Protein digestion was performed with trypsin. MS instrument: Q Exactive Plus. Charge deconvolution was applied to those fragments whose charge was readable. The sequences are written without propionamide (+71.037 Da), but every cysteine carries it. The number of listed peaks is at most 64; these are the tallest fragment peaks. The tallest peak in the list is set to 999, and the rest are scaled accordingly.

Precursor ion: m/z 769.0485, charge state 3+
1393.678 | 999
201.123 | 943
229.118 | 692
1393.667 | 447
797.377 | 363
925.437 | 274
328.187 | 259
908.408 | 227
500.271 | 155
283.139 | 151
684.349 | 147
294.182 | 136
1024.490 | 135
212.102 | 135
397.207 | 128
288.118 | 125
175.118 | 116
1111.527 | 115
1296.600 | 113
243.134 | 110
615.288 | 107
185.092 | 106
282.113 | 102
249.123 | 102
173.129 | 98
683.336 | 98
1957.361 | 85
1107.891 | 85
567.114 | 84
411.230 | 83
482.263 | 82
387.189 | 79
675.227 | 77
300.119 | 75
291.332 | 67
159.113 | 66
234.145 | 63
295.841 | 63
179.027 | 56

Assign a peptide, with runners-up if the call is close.
DIVTADPSLPNASVQNGTQYSK - secure, 99%

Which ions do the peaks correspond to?
185.092: internal-PS
201.123: a2
212.102: internal-PN
229.118: b2
234.145: y2
283.139: internal-PNA
288.118: internal-TAD
300.119: internal-DPS
328.187: b3
387.189: internal-VTAD
397.207: y3
411.230: b4-H2O
482.263: b5-H2O
500.271: b5
615.288: b6
683.336: y6
797.377: y7
908.408: y8-NH3
925.437: y8
1024.490: y9
1111.527: y10
1296.600: y12
1393.667: y13

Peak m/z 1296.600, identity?
The peak at m/z 1296.600 comes from y12, that is, the last 12 residues (NASVQNGTQYSK), charge 1+.